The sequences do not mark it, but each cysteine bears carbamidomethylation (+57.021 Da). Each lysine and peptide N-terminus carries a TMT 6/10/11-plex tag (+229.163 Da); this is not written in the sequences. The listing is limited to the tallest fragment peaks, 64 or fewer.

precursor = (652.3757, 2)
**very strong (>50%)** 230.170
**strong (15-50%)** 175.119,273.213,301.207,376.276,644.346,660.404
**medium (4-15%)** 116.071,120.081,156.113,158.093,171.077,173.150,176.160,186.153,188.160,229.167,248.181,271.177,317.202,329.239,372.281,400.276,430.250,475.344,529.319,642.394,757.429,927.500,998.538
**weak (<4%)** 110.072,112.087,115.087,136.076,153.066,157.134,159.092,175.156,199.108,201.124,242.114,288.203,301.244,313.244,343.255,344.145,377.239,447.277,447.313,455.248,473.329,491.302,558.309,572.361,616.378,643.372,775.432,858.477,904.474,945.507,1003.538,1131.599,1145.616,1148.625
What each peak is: {"y1": 175.119, "y2": 288.203, "y6": 660.404, "y7": 775.432, "y8": 904.474, "y9": 1003.538, "b1": 301.207, "b2": 400.276, "b3": 529.319, "b4": 644.346, "b5": 757.429, "b6": 858.477, "b7": 945.507, "y1-NH3": 158.093, "y2-NH3": 271.177, "y6-H2O": 642.394, "b7-H2O": 927.500, "b8-H2O": 998.538, "a1": 273.213, "a2": 372.281, "precursor-H2O^2+": 643.372, "internal VED": 344.145, "imm R-NH3": 112.087, "tag ion": 230.170}
Best hit: AVEDLTSAIR
Confidence: 0.99
Next best: none close
Molecular formula: C53[13C]4H99N14[15N]O19
Intensity explained: 65%
Cleavages seen: 9 of 9
Source protein: Uncharacterized protein (EHUX00137_LOCUS7783, A0A7S3W520)
Taxon: Emiliania huxleyi
Order not shown by the fragments: none

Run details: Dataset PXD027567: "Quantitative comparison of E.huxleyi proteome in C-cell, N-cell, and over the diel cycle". The specimen is from Emiliania huxleyi. Proteolysis: trypsin. Acquisition details: instrument Q Exactive HF, fragmentation HCD.